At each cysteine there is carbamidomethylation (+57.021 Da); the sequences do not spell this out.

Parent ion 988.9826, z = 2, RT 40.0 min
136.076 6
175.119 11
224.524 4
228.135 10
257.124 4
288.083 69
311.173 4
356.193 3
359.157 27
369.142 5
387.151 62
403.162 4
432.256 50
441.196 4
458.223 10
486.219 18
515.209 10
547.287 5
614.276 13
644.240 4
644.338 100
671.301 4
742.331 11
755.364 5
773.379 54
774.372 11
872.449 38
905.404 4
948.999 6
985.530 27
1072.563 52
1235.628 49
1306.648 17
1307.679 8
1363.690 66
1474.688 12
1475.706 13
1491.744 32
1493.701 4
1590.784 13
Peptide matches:
1. DGDVVQGAYSLVEPDGTVR: 0.99
Mods: none
Theoretical neutral mass: 1975.9487 Da
Share of listed intensity explained: 89%
Bond coverage: 14 of 18
Source protein: Uncharacterized protein (ANN_13467, A0ABQ8TJN0)
Residues: 169-187
Protein's organism: Periplaneta americana
Stretches of unproven order: D1-D3, G16-V18
Assignments: 175.119 -> y1, 432.256 -> y4, 547.287 -> y5, 644.338 -> y6, 773.379 -> y7, 872.449 -> y8, 985.530 -> y9, 1072.563 -> y10, 1235.628 -> y11, 1306.648 -> y12, 1363.690 -> y13, 1491.744 -> y14, 288.083 -> b3, 387.151 -> b4, 486.219 -> b5, 614.276 -> b6, 671.301 -> b7, 742.331 -> b8, 905.404 -> b9, 755.364 -> y7-H2O, 369.142 -> b4-H2O, 359.157 -> a4, 458.223 -> a5, 228.135 -> VQ internal, 257.124 -> QGA internal, 356.193 -> VQGA internal, 441.196 -> VEPD internal, 136.076 -> imm. Y

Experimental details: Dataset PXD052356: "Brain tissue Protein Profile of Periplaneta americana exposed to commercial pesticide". Taxon: Periplaneta americana. Sample conditions: material: brain tissue; treatment: commercial pesticide (Laxman Rekha). Proteolysis: trypsin. The measurements used Q Exactive as the mass spectrometer and HCD for fragmentation.